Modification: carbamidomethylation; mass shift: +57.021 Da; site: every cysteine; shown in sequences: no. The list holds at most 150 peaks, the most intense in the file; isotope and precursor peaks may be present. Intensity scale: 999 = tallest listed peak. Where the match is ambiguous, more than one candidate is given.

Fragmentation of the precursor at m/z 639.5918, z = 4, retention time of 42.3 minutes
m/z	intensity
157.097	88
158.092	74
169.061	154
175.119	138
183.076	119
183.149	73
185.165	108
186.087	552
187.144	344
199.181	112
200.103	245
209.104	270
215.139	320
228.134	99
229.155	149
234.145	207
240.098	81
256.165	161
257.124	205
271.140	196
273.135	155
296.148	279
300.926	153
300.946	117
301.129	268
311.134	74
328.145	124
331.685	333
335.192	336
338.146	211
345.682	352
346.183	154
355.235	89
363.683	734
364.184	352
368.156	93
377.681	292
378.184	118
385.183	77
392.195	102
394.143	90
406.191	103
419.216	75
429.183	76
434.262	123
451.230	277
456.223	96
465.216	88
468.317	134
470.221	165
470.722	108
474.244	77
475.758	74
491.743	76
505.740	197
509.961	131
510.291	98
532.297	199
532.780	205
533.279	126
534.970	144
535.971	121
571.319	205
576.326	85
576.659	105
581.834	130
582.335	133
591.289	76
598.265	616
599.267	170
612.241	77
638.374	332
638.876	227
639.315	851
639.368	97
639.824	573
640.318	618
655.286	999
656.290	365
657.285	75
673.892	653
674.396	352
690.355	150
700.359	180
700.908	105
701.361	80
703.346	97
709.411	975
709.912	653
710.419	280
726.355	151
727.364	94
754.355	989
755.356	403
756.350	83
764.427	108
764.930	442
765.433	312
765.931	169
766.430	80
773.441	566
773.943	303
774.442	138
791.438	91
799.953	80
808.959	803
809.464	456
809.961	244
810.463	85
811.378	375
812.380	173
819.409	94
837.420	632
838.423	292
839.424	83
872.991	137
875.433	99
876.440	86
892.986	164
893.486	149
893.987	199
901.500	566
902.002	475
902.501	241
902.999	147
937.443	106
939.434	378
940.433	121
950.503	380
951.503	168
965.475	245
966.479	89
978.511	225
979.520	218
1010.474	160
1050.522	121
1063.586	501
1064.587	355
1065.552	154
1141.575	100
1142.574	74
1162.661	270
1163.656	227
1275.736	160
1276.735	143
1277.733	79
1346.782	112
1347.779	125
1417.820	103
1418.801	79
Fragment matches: 157.097 internal GV, 158.092 internal GQ-CO, 186.087 internal GQ, 200.103 internal QA, 209.104 b2+, 234.145 y2+, 256.165 internal AAL, 257.124 internal GQA, 271.140 internal AQA, 328.145 b6++, 335.192 y3+, 338.146 b3+, 355.235 internal AALV, 377.681 b7++, 378.184 b7++ isotope, 385.183 internal GQAQ, 406.191 b8++, 419.216 y7++, 434.262 y4+, 451.230 b4+, 470.221 b9++, 470.722 b9++ isotope, 475.758 y8++, 505.740 b10++, 532.297 y9++, 571.319 y5+, 581.834 y10++, 582.335 y16+++, 591.289 b6-CH4SO+, 598.265 b5+, 599.267 b5+ isotope, 655.286 b6+, 656.290 b6+ isotope, 673.892 y12++, 674.396 y12++ isotope, 690.355 b7-CH4SO+, 700.359 y6+, 701.361 y6+ isotope, 709.411 y13++, 709.912 y13++ isotope, 710.419 y13++ 2nd isotope, 726.355 a7+, 727.364 a7+ isotope, 754.355 b7+, 755.356 b7+ isotope, 764.930 y14-NH3++, 765.433 y14-NH3++ isotope, 765.931 y14-NH3++ 2nd isotope, 766.430 y14-NH3++ 3rd isotope, 773.441 y14++, 773.943 y14++ isotope, 774.442 y14++ 2nd isotope, 799.953 y15-H2O++, 808.959 y15++, 809.464 y15++ isotope, 809.961 y15++ 2nd isotope, 810.463 y15++ 3rd isotope, 811.378 b8+, 812.380 b8+ isotope, 819.409 y7-H2O+, 837.420 y7+, 838.423 y7+ isotope, 839.424 y7+ 2nd isotope, 872.991 y16++, 875.433 b9-CH4SO+, 876.440 b9-CH4SO+ isotope, 892.986 y17-NH3++, 893.486 y17-NH3++ isotope, 893.987 y17-NH3++ 2nd isotope, 901.500 y17++, 902.002 y17++ isotope, 902.501 y17++ 2nd isotope, 902.999 y17++ 3rd isotope, 939.434 b9+, 940.433 b9+ isotope, 950.503 y8+, 951.503 y8+ isotope, 1010.474 b10+, 1063.586 y9+, 1064.587 y9+ isotope, 1162.661 y10+, 1163.656 y10+ isotope, 1275.736 y11+, 1276.735 y11+ isotope, 1277.733 y11+ 2nd isotope, 1346.782 y12+, 1347.779 y12+ isotope, 1417.820 y13+
Call: AHELM[Oxidation]GVGQAQAALVLLHEHVTSK (0.99)
Theoretical neutral mass: 2554.3326 Da
Precursor error: +2.2 ppm
Share of listed intensity explained: 67%
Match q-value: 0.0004
Precursor neutral mass: 2554.338 Da
Residues whose order the peaks leave open: A1-H2, S23-K24

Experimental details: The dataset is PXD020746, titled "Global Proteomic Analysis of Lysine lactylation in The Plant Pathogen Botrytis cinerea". Proteome-wide survey of lysine lactylation in the necrotrophic plant pathogen Botrytis cinerea. Mycelial proteins from a pooled set of cultures were digested, lactylated peptides were enriched with a pan anti-lactyllysine antibody and identified by LC-MS/MS; there is no comparison between conditions. Recorded for this sample: organism: Botrytis cinerea; strain: B05.10; material: mycelium; genotype: wild type; medium: YEPD; extract: anti-lactyllysine enriched tryptic peptides. Proteolysis: trypsin. The measurements used Q Exactive HF as the mass spectrometer and HCD for fragmentation.